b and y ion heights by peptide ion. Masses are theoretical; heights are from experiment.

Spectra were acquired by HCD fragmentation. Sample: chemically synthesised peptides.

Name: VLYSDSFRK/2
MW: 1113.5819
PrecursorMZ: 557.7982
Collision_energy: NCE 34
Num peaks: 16
147.1128 2 y1
213.1598 30 b2
269.1608 1 y4 2+
303.2139 2 y2
326.6743 1 y5 2+
370.1903 5 y6 2+
376.2231 1 b3
450.2823 3 y3
451.7220 21 y7 2+
508.2640 10 y8 2+
537.3143 24 y4
652.3413 15 y5
739.3734 57 y6
902.4366 100 y7
968.4836 1 b8
1015.5208 13 y8

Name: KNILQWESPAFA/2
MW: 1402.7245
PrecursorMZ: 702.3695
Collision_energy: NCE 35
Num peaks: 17
237.1234 100 y2
243.1452 7 b2
308.1605 5 y3
356.2292 18 b3
405.2133 45 y4
456.7505 3 b7 2+
469.3133 15 b4
492.2453 13 y5
548.7929 6 b9 2+
584.3115 2 b10 2+
597.3719 26 b5
783.4512 15 b6
807.3672 2 y7
912.4938 19 b7
999.5258 32 b8
1096.5786 1 b9
1167.6157 40 b10

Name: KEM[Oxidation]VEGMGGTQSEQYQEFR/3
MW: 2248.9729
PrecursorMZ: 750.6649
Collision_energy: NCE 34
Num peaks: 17
175.1190 100 y1
226.1186 7 y3 2+
322.1874 54 y2
405.1802 13 b3
439.6910 9 b8 2+
451.2299 44 y3
504.2487 17 b4
579.2885 47 y4
633.2913 16 b5
690.3127 32 b6
742.3519 95 y5
821.3532 31 b7
870.4105 66 y6
878.3746 11 b8
935.3961 12 b9
999.4531 55 y7
1086.4851 76 y8

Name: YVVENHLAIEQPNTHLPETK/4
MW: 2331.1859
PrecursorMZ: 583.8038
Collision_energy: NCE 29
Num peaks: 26
147.1128 14 y1
248.1605 23 y2
263.1390 33 b2
371.6796 2 b6 2+
413.2269 3 y7 2+
474.2558 20 y4
518.7747 28 y9 2+
520.2822 2 b9 2+
582.8040 11 y10 2+
584.8035 49 b10 2+
587.3399 5 y5
605.2930 4 b5
614.6550 11 y16 3+
620.3197 5 b16 3+
647.3253 10 y11 2+
648.8328 5 b11 2+
657.6692 13 y17 3+
690.6920 100 y18 3+
703.8674 8 y12 2+
723.7148 14 y19 3+
724.3988 22 y6
739.3859 18 y13 2+
742.3519 8 b6
795.9279 5 y14 2+
825.4465 6 y7
1036.5422 15 y9

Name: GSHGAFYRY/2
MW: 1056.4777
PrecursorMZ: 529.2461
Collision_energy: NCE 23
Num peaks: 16
145.0608 1 b2
182.0812 4 y1
282.1197 21 b3
338.1823 2 y2
339.1411 8 b4
410.1783 8 b5
438.7092 11 b8 2+
457.2194 100 y7 2+
500.7354 8 y8 2+
501.2456 7 y3
557.2466 3 b6
648.3140 11 y4
719.3511 10 y5
776.3726 43 y6
876.4111 1 b8
913.4315 1 y7

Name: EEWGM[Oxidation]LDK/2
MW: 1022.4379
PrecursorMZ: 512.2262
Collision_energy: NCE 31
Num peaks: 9
147.1128 16 y1
259.0925 13 b2
262.1397 26 y2
375.2238 25 y3
383.1836 15 y6 2+
522.2592 11 y4
579.2807 100 y5
765.3600 55 y6
894.4026 3 y7

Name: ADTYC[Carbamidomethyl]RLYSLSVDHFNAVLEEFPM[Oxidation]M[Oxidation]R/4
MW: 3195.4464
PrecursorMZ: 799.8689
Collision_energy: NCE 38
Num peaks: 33
175.1190 18 y1
187.0713 11 b2
283.6249 58 y4 2+
288.1190 5 b3
322.1544 6 y2
357.1591 14 y5 2+
440.7027 2 b7 2+
469.1898 11 y3
565.7504 3 b9 2+
566.2425 100 y4
622.2924 4 b10 2+
665.8085 2 b11 2+
713.3109 25 y5
767.3141 8 b6
772.8561 3 b13 2+
841.3856 36 b14 2+
842.3535 25 y6
880.3982 11 b7
914.9198 31 b15 2+
971.9412 95 b16 2+
1007.4598 80 b17 2+
1043.4615 21 b8
1056.9940 24 b18 2+
1084.4802 4 y8
1113.5360 8 b19 2+
1130.4935 8 b9
1215.5770 5 y20 2+
1242.5786 3 b21 2+
1243.5776 14 b10
1330.6096 5 b11
1429.6780 12 b12
1544.7050 36 b13
1681.7639 3 b14

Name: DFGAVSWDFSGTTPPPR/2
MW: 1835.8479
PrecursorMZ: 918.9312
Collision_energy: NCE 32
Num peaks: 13
175.1190 12 y1
263.1026 17 b2
320.1241 84 b3
369.2245 10 y3
391.1612 49 b4
466.2773 63 y4
725.3940 17 y7
812.4261 16 y8
959.4945 50 y9
1074.5215 45 y10
1260.6007 36 y11
1347.6328 100 y12
1446.7012 15 y13

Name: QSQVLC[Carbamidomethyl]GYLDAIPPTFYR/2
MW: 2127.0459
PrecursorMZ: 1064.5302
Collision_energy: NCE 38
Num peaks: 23
175.1190 9 y1
216.0979 10 b2
338.1823 3 y2
344.1565 17 b3
443.2249 10 b4
485.2507 4 y3
540.2797 1 y9 2+
556.3090 2 b5
586.2984 2 y4
683.3511 7 y5
716.3396 1 b6
780.4039 100 y6
893.4880 6 y7
936.4244 1 b8
964.5251 26 y8
1000.5009 1 y17 2+
1079.5520 9 y9
1192.6361 8 y10
1355.6995 3 y11
1412.7208 9 y12
1572.7516 6 y13
1685.8356 3 y14
1784.9041 1 y15